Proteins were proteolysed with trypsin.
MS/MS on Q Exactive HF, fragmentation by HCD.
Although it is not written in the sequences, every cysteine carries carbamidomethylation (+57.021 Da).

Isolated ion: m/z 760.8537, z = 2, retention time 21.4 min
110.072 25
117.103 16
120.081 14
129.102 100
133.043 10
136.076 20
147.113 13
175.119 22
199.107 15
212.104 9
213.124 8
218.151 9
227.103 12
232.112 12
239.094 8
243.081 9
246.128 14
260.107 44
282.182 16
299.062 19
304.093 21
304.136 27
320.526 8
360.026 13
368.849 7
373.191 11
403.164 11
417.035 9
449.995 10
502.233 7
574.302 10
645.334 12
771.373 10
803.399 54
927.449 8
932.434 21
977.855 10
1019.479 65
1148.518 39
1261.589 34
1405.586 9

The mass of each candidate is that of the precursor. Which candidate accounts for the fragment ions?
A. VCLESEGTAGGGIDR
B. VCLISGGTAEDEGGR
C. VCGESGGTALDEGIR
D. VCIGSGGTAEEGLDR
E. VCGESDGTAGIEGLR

A
Per candidate, the matched b and y ions number 11 for A, 5 for B, 3 for C, 5 for D and 3 for E.

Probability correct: 99%
Peak assignments: 175.12 -> y1; 574.30 -> y6; 645.33 -> y7; 803.40 -> y9; 932.43 -> y10; 1019.48 -> y11; 1148.52 -> y12; 1261.59 -> y13; 260.11 -> b2; 373.19 -> b3; 502.23 -> b4; 232.11 -> a2; 403.16 -> internal CLE; 133.04 -> imm(C(cam))